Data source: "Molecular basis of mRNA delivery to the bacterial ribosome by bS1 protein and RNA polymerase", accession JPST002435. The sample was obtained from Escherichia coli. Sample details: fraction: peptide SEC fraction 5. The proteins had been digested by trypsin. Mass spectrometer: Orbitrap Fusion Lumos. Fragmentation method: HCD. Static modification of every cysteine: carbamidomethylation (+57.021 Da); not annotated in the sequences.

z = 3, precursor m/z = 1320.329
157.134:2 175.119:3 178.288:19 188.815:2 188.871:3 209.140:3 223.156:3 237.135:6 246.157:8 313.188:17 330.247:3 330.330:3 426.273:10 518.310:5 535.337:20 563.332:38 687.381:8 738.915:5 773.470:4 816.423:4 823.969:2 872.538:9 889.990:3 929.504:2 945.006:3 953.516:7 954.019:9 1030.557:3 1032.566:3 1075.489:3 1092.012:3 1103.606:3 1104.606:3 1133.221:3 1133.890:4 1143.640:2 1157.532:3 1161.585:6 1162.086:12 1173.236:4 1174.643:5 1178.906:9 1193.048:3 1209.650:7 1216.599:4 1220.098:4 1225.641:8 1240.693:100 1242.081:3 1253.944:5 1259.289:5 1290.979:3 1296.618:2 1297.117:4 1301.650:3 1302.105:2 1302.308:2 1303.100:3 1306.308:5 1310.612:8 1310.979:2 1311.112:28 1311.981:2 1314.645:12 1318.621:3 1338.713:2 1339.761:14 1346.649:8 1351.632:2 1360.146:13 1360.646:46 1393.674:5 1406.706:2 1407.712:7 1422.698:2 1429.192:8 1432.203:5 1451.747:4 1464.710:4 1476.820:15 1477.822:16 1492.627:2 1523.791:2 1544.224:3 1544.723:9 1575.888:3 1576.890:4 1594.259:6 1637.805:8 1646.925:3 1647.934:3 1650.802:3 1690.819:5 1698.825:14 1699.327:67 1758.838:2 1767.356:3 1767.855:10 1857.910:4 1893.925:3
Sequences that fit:
1) AIQLHPLVCAAYNADFDGD(-h2o)QMAVHVPLTLEAQLEAR: toss-up
2) AIQLHPLVCAAYNADFD(-h2o)GDQMAVHVPLTLEAQLEAR: toss-up
Source protein: DNA-directed RNA polymerase subunit beta' (rpoC, P0A8T8); Taxon: Escherichia coli; Measured neutral mass: 3957.965 Da
Fragment ions (best match): a2 = 157.13, y1 = 175.12, int. VH-28 = 209.14, int. VH = 237.14, y2 = 246.16, b3 = 313.19, b4 = 426.27, a5 = 535.34, b5 = 563.33, y6 = 687.38, y13(2+) = 738.92, b7 = 773.47, y7 = 816.42, y15(2+) = 823.97, b8 = 872.54, y8 = 929.50, y17-17(2+) = 945.01, y17(2+) = 953.52, y17(2+)+i = 954.02, y9 = 1030.56, b9 = 1032.57, b10 = 1103.61, b10+i = 1104.61, y10 = 1143.64, y21(2+) = 1161.59, y21(2+)+i = 1162.09, b11 = 1174.64, y11 = 1240.69, b23(2+) = 1242.08, b24-17(2+) = 1302.11, b24(2+) = 1310.61, parent-17(3+) = 1314.65, y12 = 1339.76, b25-17(2+) = 1351.63, b25(2+) = 1360.15, b13 = 1451.75, y13 = 1476.82, y13+i = 1477.82, y28(2+) = 1544.22, y28(2+)+i = 1544.72, y14 = 1575.89, y14+i = 1576.89, b15 = 1637.81, y15 = 1646.93, y15+i = 1647.93, y31(2+) = 1698.83, y32-17(2+) = 1758.84, y32(2+) = 1767.36, b16-17 = 1767.86